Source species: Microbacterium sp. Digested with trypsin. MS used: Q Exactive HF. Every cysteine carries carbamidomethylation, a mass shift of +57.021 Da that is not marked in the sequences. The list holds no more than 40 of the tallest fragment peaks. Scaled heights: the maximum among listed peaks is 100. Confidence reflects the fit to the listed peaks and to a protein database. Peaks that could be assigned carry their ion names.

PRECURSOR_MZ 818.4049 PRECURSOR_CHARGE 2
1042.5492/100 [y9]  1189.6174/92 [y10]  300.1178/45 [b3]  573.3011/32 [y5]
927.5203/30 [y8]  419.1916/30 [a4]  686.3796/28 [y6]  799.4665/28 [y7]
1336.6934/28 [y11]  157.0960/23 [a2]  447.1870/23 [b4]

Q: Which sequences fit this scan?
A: SPDFFDQLIETAPR
Probability: 0.99

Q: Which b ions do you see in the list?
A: b3 and b4.

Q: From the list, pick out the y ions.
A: y5, y6, y7, y8, y9, y10 and y11.

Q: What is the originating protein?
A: Cell division initiation protein (MLI01_26730, A0A4Y4B7L8, Microbacterium maritypicum), residues 31 to 44 (other genes whose proteins hold it: 3).

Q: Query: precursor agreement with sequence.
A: The calculated m/z is 818.4043, so the error is +0.7 ppm.